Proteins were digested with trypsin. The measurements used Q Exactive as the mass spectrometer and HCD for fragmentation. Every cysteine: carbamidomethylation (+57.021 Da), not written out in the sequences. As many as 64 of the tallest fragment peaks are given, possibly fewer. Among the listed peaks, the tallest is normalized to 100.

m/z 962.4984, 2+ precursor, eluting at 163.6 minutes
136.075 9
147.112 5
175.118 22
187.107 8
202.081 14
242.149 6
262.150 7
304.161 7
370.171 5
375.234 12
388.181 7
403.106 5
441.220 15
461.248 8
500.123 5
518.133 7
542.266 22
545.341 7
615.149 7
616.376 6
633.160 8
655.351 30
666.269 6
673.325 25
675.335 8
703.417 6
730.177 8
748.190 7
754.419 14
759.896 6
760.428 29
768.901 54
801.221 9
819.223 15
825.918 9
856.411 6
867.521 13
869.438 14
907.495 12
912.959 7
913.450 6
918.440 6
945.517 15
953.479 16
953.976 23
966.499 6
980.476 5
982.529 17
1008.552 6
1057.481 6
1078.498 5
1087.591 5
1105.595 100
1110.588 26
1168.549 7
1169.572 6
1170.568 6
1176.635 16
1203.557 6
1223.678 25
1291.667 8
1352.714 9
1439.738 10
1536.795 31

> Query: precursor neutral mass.
In daltons, 1922.982, from (m/z − 1.00728) × 2.

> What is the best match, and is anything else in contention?
VSSNPSELQDLVLTHER (0.90)

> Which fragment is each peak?
y1 = 175.12, b2 = 187.11, SN internal = 202.08, LQ internal = 242.15, y2 = 304.16, b4-H2O = 370.17, b4 = 388.18, y3 = 441.22, y4 = 542.27, y5 = 655.35, y6 = 754.42, y13-H2O(2+) = 759.90, y13(2+) = 768.90, y14(2+) = 825.92, y15(2+) = 869.44, y16(2+) = 912.96, parent-H2O(2+) = 953.48, parent-NH3(2+) = 953.98, y8 = 982.53, b10 = 1057.48, y9 = 1110.59, b11 = 1170.57, y10 = 1223.68, y11 = 1352.71, y12 = 1439.74, y13 = 1536.80

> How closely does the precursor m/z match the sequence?
The deviation from the calculated m/z of 962.4922 is +6.5 ppm.

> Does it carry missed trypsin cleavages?
Missed sites: 0.

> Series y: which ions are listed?
y1, y2, y3, y4, y5, y6, y8, y9, y10, y11, y12, y13, y14, y15 and y16.